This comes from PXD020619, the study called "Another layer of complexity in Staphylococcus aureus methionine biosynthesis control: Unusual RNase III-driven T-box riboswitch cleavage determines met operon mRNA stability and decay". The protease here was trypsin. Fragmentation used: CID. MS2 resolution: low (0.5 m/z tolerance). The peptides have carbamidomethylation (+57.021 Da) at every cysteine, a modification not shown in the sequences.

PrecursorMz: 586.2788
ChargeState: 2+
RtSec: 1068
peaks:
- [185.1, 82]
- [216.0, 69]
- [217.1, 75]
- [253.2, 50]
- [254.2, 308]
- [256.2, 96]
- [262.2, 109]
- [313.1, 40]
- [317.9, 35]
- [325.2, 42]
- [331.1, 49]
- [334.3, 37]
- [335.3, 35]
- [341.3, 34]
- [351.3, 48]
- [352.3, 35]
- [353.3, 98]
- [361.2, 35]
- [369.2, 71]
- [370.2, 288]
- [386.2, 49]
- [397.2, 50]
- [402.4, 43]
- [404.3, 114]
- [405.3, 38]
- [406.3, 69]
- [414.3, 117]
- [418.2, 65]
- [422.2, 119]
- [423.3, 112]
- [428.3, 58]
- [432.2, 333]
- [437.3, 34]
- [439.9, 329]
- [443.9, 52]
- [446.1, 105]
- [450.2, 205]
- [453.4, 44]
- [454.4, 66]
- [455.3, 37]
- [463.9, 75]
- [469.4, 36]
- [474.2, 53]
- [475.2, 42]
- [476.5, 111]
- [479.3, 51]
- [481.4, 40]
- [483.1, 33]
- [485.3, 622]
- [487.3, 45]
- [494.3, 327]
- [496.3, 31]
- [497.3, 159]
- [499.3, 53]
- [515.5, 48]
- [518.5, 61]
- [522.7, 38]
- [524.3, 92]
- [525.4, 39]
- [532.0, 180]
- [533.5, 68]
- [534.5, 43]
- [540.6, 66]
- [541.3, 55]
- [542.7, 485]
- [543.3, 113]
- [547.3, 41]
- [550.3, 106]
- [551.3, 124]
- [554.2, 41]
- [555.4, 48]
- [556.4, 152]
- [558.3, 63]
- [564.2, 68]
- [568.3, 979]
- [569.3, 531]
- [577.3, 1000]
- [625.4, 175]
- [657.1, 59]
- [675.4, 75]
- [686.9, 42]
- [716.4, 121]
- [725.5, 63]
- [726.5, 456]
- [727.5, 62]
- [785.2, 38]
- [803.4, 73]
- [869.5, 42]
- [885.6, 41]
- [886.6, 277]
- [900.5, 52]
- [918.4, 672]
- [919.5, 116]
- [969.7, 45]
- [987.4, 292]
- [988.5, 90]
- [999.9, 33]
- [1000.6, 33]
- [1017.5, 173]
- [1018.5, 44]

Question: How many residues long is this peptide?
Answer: It contains 10 residues.

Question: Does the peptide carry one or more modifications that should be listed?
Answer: Yes, report a heavy SILAC label on K10.

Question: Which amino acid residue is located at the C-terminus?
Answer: Lysine, symbol K.

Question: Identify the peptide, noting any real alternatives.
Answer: SPTCTQQDVK(+8.01) [firm, 99%]

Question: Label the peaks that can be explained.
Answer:
| m/z | ion |
|---|---|
| 254.2 | y2 |
| 369.2 | y3 |
| 497.3 | y4 |
| 625.4 | y5 |
| 726.5 | y6 |
| 886.6 | y7 |
| 987.4 | y8 |
| 494.3 | y8 2+ |
| 542.7 | y9 2+ |
| 185.1 | b2 |
| 446.1 | b4 |
| 547.3 | b5 |
| 675.4 | b6 |
| 803.4 | b7 |
| 918.4 | b8 |
| 1017.5 | b9 |
| 351.3 | y3-H2O |
| 479.3 | y4-H2O |
| 869.5 | y7-NH3 |
| 428.3 | b4-H2O |
| 900.5 | b8-H2O |
| 418.2 | a4 |
| 577.3 | p-H2O 2+ |
| 727.5 | y6 isotope |
| 919.5 | b8 isotope |
| 988.5 | y8 isotope |
| 1018.5 | b9 isotope |